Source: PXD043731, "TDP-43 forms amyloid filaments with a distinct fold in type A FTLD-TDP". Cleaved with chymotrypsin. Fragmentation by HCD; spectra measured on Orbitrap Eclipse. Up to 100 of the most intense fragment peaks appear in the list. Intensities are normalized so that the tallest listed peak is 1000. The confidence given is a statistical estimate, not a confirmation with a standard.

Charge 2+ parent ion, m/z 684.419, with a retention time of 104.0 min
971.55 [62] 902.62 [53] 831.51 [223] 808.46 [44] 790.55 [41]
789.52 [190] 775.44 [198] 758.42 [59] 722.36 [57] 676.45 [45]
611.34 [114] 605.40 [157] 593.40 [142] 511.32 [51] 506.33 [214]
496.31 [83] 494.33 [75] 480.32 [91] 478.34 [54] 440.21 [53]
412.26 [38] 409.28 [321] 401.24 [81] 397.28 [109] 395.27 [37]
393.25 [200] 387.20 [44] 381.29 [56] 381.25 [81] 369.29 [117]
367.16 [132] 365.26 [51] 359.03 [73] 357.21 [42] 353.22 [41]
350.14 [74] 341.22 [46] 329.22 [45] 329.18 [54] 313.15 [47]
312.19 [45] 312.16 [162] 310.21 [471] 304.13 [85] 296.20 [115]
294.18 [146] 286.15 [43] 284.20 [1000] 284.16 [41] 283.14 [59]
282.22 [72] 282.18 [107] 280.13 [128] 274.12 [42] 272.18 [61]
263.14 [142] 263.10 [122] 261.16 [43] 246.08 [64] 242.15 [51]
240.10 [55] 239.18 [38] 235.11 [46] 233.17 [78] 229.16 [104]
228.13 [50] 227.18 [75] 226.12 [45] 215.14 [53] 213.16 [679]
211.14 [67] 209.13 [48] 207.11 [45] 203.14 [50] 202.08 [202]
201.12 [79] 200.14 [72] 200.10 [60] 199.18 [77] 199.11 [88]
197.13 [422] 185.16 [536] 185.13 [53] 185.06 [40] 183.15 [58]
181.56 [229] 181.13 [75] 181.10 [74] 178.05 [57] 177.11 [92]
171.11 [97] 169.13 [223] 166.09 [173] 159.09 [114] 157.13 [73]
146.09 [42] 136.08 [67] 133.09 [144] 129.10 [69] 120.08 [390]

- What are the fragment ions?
  166.09: y1 +F | 280.13: y2 +N | 367.16: y3 +S | 775.44: y7 | 971.55: y9 +PV | 213.16: b2 +VI | 284.20: b3 +A | 397.28: b4 +L | 494.33: b5 +P | 593.40: b6 +V | 789.52: b8 +PV | 263.10: y2-17 | 350.14: y3-17 | 185.16: a2 | 369.29: a4 | 282.18: internal ALP | 294.18: internal PVP | 296.20: internal VPV | 310.21: internal LPV | 381.25: internal ALPV | 393.25: internal PVPV | 395.27: internal IALP | 409.28: internal VPVI | 496.31: internal PVIVS | 506.33: internal PVPVI | 605.40: internal PVPVIV | 120.08: imm F

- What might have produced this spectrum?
  VIALPVPVIVSNF
Posterior probability: 99%

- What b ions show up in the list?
  b2, b3, b4, b5, b6 and b8.

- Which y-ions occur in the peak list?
  y1, y2, y3, y7 and y9.

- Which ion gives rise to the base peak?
  m/z 284.20 is labelled b3, which refers to the first 3 residues (VIA), charge 1+.